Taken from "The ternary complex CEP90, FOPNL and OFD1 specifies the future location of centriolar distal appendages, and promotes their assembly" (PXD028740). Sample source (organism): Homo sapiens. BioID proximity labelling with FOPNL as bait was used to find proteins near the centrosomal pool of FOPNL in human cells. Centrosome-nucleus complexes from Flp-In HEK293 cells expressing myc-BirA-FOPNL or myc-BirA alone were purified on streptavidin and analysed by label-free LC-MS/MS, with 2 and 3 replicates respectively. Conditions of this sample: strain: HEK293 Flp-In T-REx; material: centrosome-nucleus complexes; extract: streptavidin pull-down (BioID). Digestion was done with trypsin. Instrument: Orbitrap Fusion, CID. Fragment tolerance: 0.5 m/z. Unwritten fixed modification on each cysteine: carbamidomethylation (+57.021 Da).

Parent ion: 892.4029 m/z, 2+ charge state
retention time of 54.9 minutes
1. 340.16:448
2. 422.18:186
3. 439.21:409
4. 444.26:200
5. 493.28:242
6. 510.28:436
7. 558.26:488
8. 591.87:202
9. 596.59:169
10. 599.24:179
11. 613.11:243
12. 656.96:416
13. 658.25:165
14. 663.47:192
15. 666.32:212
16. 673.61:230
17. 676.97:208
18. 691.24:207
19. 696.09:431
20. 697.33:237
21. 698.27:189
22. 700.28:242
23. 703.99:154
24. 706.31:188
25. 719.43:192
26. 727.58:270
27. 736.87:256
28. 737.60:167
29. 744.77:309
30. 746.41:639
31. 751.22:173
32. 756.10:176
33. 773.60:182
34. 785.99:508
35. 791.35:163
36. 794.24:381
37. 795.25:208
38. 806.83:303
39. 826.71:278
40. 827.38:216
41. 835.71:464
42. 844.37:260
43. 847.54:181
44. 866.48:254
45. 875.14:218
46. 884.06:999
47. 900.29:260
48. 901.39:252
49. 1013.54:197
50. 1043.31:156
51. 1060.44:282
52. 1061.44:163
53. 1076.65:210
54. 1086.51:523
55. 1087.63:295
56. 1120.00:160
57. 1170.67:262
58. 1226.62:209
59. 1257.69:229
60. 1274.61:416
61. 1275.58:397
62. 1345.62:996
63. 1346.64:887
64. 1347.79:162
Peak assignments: 444.26 [y4]; 558.26 [y5]; 900.29 [y8]; 1086.51 [y9]; 1274.61 [y11]; 1345.62 [y12]; 835.71 [y15^2]; 340.16 [b3]; 439.21 [b4]; 510.28 [b5]; 1226.62 [b11]; 422.18 [b4-NH3]; 493.28 [b5-NH3]; 866.48 [b8-H2O]; 1087.63 [y9 iso1]; 1275.58 [y11 iso1]; 1346.64 [y12 iso1]
Ranking:
1) NPQVASTWNEVNSHSN | high
PTMs: none
Calculated mass: 1782.7921 Da
Precursor error: -0.5 ppm
Bonds covered: 8 of 15
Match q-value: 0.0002
Source protein: Pericentriolar material 1 protein (PCM1, Q15154)
Precursor neutral mass: 1782.791 Da
Specificity: one end was not made by the enzyme
Order not shown by the fragments: P2-Q3, S6-T7, N9-V11, S13-N16